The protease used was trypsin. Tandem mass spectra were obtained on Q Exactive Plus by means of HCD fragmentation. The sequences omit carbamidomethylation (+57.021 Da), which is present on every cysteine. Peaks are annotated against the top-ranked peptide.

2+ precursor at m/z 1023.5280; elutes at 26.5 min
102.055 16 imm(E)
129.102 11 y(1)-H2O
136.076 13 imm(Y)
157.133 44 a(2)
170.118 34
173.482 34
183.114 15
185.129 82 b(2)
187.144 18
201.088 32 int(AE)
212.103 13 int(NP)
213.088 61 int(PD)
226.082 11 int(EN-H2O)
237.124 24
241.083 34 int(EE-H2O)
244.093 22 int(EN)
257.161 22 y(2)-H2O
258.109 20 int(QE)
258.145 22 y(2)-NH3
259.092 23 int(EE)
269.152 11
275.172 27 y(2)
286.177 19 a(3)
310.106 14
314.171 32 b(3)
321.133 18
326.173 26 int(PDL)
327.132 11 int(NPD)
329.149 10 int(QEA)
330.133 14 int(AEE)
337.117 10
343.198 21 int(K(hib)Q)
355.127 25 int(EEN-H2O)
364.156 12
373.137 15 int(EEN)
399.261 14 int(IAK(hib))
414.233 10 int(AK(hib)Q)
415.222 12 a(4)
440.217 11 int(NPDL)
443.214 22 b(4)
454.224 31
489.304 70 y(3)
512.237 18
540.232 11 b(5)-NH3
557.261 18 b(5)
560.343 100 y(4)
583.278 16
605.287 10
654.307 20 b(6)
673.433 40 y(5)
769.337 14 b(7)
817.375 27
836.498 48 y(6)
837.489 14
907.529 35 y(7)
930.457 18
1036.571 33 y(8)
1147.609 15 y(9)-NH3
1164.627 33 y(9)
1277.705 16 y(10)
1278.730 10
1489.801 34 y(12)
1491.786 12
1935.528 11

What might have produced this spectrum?
LAEENPDLQEAYIAK(hib)QK
Estimated probability: 0.90

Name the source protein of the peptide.
Ganglioside-induced differentiation-associated protein 1 (Gdap1, O88741), residues 174 to 190.

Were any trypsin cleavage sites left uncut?
Zero missed sites.